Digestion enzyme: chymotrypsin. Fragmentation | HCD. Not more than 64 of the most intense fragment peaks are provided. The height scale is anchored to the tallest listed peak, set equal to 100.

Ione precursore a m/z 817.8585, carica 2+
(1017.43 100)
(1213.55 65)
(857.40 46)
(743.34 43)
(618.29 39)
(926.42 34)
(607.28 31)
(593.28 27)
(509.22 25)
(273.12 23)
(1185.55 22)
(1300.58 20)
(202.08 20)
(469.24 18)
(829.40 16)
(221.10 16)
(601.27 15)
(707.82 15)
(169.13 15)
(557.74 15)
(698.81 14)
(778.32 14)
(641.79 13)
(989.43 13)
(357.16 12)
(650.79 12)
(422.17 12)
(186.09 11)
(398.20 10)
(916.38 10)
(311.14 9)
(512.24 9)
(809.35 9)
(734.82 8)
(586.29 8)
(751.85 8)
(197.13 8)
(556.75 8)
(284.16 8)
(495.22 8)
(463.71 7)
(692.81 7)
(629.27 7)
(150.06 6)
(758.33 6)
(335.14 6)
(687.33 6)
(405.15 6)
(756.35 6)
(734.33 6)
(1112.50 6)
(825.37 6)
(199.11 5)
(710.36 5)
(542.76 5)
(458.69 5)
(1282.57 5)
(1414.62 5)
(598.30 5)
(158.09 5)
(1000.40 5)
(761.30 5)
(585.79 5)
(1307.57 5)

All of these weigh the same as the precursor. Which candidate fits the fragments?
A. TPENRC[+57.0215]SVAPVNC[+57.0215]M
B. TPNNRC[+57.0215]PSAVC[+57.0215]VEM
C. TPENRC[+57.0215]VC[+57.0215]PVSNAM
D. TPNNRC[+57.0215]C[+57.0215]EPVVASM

C, which is TPENRC[+57.0215]VC[+57.0215]PVSNAM. Counting the matched b and y ions gives 8 for A, 4 for B, 21 for C and 3 for D.

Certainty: firm, 99%
Identified fragments:
150.06,y1
221.10,y2
335.14,y3
422.17,y4
618.29,y6
778.32,y7
1307.57,y11
199.11,b2
598.30,b5
758.33,b6
857.40,b7
1017.43,b8
509.22,b8^2
557.74,b9^2
1213.55,b10
607.28,b10^2
1300.58,b11
650.79,b11^2
1414.62,b12
707.82,b12^2
743.34,b13^2
405.15,y4-NH3
601.27,y6-NH3
761.30,y7-NH3
1000.40,b8-NH3
1282.57,b11-H2O
641.79,b11-H2O^2
698.81,b12-H2O^2
734.33,b13-H2O^2
734.82,b13-NH3^2
829.40,a7
989.43,a8
1185.55,a10
809.35,precursor-NH3^2
158.09,int(NA-CO)
169.13,int(PV-CO)
186.09,int(NA)
197.13,int(PV)
202.08,int(SN)
273.12,int(SNA)
284.16,int(PVS)
357.16,int(VC[+57.0215]P)
398.20,int(PVSN)
469.24,int(PVSNA)
756.35,int(PENRC[+57.0215]V)